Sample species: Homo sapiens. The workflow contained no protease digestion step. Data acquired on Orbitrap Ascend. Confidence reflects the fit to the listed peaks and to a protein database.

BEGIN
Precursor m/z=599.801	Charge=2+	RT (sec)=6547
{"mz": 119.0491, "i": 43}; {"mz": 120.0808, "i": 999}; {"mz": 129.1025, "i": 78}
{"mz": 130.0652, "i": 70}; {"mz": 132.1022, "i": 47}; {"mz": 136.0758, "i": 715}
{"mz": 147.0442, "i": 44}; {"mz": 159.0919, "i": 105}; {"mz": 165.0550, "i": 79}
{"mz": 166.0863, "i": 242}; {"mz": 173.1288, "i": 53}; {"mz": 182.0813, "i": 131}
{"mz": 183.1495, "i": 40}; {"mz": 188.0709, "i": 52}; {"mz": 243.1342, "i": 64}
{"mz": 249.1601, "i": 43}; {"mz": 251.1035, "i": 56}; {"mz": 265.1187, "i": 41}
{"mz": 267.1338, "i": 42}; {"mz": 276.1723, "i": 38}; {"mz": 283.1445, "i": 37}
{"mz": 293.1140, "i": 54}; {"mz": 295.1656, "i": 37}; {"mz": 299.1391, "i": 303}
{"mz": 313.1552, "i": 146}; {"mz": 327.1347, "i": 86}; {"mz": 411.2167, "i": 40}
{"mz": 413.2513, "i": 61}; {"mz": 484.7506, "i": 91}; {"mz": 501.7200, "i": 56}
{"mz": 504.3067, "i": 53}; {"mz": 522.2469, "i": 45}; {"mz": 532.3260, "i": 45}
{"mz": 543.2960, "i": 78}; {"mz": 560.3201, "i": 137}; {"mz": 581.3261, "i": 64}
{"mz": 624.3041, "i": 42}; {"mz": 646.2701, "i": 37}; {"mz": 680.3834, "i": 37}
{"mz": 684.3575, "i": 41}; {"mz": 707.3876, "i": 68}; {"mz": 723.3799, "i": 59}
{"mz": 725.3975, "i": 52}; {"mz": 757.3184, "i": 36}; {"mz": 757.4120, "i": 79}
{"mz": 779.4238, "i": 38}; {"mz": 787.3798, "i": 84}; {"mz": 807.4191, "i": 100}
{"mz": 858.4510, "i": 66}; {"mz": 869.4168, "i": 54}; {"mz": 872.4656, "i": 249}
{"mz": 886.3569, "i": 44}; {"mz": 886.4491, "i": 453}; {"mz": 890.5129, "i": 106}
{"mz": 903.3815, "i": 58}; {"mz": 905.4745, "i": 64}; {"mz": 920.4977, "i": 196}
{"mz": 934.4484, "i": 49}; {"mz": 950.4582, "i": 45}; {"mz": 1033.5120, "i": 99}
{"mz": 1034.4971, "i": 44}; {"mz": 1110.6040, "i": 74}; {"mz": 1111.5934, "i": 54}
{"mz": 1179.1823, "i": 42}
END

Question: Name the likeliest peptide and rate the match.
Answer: YYFKANVFF - 0.99

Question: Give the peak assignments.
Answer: 120.0808 imm. F, 136.0758 imm. Y, 166.0863 y1, 276.1723 internal-FK, 299.1391 a2, 313.1552 y2, 327.1347 b2, 413.2513 internal-KANV, 725.3975 y6, 787.3798 b6, 858.4510 a7, 869.4168 b7-NH3, 872.4656 y7, 886.4491 b7, 1033.5120 b8

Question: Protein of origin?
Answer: Actin-related protein 2/3 complex subunit 3 (ARPC3, O15145), residues 47 to 55.

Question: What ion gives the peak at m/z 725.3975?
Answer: m/z 725.3975 is labelled y6, which refers to the last 6 residues (KANVFF), charge 1+.